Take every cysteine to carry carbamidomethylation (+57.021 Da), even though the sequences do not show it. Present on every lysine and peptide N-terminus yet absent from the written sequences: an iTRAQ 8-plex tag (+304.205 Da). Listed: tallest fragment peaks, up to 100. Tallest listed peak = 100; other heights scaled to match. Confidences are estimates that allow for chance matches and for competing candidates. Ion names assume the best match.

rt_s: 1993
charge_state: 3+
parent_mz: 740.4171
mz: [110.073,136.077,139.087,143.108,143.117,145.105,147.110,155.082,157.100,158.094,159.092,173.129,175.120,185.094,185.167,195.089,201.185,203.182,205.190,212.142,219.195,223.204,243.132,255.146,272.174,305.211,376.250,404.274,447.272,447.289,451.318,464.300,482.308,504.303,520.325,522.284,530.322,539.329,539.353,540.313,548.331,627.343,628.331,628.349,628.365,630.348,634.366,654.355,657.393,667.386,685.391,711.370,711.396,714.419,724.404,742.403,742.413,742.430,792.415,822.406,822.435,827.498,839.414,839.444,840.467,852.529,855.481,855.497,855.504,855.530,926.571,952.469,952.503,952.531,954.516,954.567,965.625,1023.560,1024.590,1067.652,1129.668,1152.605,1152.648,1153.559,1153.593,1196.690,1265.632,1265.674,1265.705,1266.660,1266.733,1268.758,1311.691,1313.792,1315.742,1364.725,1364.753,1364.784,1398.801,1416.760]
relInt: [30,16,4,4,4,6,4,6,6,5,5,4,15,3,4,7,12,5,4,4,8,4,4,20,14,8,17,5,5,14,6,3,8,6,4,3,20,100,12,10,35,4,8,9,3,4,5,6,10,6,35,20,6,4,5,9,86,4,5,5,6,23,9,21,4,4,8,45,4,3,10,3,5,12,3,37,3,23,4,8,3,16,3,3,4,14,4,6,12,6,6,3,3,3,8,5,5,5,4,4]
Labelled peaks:
175.120  y1 +R
272.174  y2 +P
482.308  y4 +PL
539.329  y5 +G
654.355  y6 +D
711.370  y7 +G
839.444  y8 +Q
952.531  y9 +L
1023.560  y10 +A
1152.605  y11 +E
1265.674  y12 +L
1364.753  y13 +V
376.250  b1 +A
447.289  b2 +A
548.331  b3 +T
685.391  b4 +H
742.413  b5 +G
855.497  b6 +L
954.567  b7 +V
1067.652  b8 +L
1196.690  b9 +E
634.366  b10(2+) +A
158.094  y1-NH3
255.146  y2-NH3
464.300  y4-H2O
822.406  y8-NH3
530.322  b3-H2O
667.386  b4-H2O
724.404  b5-H2O
714.419  a5
827.498  a6
926.571  a7
155.082  int(GP)
195.089  int(HG)
243.132  int(LE)
110.073  imm. H
305.211  tag ion
Suggested sequence: AATHGLVLEALQGDGPLPR
Probability: 99%
Monoisotopic mass: 2218.2377 Da | Share of listed intensity explained: 67% | From protein: RUS family member 1 (RUSF1, A0ABI7Y781) | Residues: 409-427 | Taxon: Felis catus | Neutral mass: 2218.229 Da

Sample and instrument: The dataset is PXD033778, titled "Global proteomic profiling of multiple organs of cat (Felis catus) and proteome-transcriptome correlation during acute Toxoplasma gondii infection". Sample origin: Felis catus. Cats were orally infected with Toxoplasma gondii PRU cysts or given PBS, and six organs were harvested on day 7 post-infection. iTRAQ 8-plex proteomics compared infected and control cats in each organ. Recorded for this sample: time: 7 days post-infection. Proteins were cut into peptides with trypsin. The mass spectrometer used for acquisition was TripleTOF 5600.